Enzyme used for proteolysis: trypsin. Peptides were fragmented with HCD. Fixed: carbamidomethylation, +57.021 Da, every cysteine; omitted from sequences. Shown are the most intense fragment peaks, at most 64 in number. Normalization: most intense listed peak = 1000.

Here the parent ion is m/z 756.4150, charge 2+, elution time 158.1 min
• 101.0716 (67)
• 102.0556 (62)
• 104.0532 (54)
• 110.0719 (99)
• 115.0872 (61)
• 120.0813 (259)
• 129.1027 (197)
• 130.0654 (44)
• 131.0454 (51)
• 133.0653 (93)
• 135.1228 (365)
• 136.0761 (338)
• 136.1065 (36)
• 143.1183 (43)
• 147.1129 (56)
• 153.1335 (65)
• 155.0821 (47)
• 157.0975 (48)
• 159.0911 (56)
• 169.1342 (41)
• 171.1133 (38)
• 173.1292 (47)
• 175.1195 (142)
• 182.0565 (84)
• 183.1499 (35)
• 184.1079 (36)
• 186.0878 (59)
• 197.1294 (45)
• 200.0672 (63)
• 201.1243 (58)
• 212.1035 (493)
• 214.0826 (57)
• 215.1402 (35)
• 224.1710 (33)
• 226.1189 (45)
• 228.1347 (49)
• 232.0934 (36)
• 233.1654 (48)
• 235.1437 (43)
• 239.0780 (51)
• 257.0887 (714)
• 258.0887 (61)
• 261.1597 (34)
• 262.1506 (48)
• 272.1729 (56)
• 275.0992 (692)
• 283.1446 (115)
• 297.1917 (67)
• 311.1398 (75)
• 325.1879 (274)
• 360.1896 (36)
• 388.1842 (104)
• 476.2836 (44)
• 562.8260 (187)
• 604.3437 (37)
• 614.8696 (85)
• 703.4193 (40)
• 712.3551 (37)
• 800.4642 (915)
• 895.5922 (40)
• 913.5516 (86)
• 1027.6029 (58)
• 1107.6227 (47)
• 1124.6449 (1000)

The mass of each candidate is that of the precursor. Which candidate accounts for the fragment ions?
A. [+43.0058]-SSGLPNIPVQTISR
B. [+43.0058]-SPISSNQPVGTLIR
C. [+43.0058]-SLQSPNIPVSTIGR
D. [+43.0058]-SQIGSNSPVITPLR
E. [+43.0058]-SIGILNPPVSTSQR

A, namely [+43.0058]-SSGLPNIPVQTISR.

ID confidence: confident, 99%
Fragment assignments: immonium Q (101.07); b1 (131.05); int(GL-CO) (143.12); int(PV-CO) (169.13); int(GL) (171.11); int(IS-CO) (173.13); y1 (175.12); int(PN-CO) (184.11); int(PV) (197.13); b2-H2O (200.07); int(IS) (201.12); int(PN) (212.10); int(TI) (215.14); int(NI) (228.13); b3-H2O (257.09); y2 (262.15); b3 (275.10); int(LPN) (325.19); a4 (360.19); b4 (388.18); y4 (476.28); y10++ (562.83); y5 (604.34); y7 (800.46); y8 (913.55); y10-NH3 (1107.62); y10 (1124.64)